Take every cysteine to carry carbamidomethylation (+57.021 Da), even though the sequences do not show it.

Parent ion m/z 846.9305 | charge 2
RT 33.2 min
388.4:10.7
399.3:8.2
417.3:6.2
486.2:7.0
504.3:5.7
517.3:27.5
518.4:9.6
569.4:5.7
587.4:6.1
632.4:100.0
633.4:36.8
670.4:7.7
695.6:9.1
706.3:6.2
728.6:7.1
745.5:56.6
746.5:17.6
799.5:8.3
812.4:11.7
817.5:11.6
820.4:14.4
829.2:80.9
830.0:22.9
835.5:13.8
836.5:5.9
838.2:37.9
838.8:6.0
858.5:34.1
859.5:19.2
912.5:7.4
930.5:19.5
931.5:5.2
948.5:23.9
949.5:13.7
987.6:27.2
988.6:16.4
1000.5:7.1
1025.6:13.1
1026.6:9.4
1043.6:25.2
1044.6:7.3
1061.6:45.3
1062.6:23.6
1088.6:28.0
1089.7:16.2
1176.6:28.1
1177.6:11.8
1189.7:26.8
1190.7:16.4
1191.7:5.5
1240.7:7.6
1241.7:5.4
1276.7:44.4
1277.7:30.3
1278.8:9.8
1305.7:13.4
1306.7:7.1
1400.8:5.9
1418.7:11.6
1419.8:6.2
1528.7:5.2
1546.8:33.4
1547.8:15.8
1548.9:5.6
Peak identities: 388.4 y3 +LQK | 517.3 y4 +E | 632.4 y5 +D | 745.5 y6 +I | 858.5 y7 +L | 987.6 y8 +E | 1088.6 y9 +T | 1189.7 y10 +T | 1276.7 y11 +S | 695.6 y12²⁺ +L | 417.3 b4 | 504.3 b5 +S | 706.3 b7 +TT | 835.5 b8 +E | 948.5 b9 +L | 1061.6 b10 +I | 1176.6 b11 +D | 1305.7 b12 +E | 1418.7 b13 +L | 1546.8 b14 +Q | 399.3 b4-H2O | 486.2 b5-H2O | 587.4 b6-H2O | 930.5 b9-H2O | 1043.6 b10-H2O | 1400.8 b13-H2O | 1528.7 b14-H2O | 838.2 p-H2O²⁺ | 518.4 y4+i | 633.4 y5+i | 746.5 y6+i | 836.5 b8+i | 859.5 y7+i | 949.5 b9+i | 988.6 y8+i | 1062.6 b10+i | 1089.7 y9+i | 1177.6 b11+i | 1190.7 y10+i | 1277.7 y11+i | 1306.7 b12+i | 1419.8 b13+i | 1547.8 b14+i
Rank 1: SDTLSTTELIDELQK, 99%
Modified residues: none; Error: -0.0 ppm; Bond coverage: 12 of 14; Residues the ladder does not order: S1-T3

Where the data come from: The specimen is from Eubacterium limosum. Sample conditions: strain: ATCC 8486; genome: CP019962.1; material: cells; treatment: gamma-butyrobetaine as growth substrate; dose: 50 mM; medium: defined anaerobic low salt medium. Enzyme: trypsin. Instrument used: Orbitrap Fusion. Fragment masses are of low resolution, good to about 0.5 m/z.